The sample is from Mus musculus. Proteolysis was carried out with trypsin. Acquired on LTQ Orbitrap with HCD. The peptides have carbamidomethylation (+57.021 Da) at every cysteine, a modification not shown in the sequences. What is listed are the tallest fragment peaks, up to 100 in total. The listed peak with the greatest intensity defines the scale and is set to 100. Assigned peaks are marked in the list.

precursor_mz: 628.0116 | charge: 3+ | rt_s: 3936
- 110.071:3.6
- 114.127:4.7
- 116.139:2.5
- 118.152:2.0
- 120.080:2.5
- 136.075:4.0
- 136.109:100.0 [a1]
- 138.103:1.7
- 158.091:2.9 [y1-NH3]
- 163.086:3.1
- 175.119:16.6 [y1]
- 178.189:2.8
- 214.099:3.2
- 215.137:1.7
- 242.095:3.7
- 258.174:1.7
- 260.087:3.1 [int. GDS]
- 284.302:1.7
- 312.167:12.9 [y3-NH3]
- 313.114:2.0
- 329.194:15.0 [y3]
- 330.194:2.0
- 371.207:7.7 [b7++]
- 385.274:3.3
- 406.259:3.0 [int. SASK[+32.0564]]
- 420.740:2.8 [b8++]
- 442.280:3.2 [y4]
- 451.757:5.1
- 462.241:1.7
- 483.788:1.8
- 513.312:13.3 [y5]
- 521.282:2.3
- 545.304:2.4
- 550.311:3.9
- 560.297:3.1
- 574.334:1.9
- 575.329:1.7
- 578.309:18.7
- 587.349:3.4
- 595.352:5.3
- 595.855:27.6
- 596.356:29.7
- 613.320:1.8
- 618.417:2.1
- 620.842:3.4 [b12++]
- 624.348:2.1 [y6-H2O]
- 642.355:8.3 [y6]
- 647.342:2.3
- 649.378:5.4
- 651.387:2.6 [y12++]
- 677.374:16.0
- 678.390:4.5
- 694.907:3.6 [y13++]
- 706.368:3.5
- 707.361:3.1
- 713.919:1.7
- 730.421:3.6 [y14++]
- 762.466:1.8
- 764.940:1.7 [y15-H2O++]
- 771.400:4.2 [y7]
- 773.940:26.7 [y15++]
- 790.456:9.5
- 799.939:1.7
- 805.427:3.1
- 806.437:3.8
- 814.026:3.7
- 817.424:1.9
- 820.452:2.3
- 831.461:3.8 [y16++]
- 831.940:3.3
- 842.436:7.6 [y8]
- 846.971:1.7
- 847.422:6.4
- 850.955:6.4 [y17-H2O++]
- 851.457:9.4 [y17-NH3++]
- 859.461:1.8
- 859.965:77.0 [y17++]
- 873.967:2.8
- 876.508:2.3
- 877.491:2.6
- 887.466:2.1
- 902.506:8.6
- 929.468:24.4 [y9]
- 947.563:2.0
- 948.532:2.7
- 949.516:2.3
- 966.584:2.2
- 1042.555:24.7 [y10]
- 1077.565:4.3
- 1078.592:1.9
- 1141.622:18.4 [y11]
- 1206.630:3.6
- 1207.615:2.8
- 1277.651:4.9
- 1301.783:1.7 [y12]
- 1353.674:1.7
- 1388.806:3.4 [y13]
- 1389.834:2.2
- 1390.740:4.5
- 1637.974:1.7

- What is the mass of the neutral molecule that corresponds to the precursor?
  Neutral mass: 1881.013 Da; formula: (m/z − 1.00728) × 3.

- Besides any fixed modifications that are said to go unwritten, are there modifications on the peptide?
  Yes. To be listed: a deuterated dimethyl label on the N-terminus and a deuterated dimethyl label on K7.

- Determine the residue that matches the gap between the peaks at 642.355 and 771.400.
  The spacing of 129.045 matches glutamate (E), whose residue mass is 129.043.

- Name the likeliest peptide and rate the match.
  1) [+32.0564]-MGDSASK[+32.0564]VISAEEALPGR (prob. 0.90)

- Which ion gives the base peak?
  The ion observed at m/z 136.109 is a1. It represents the first residue (M), charge 1+, minus CO.

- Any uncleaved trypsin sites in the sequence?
  No missed sites.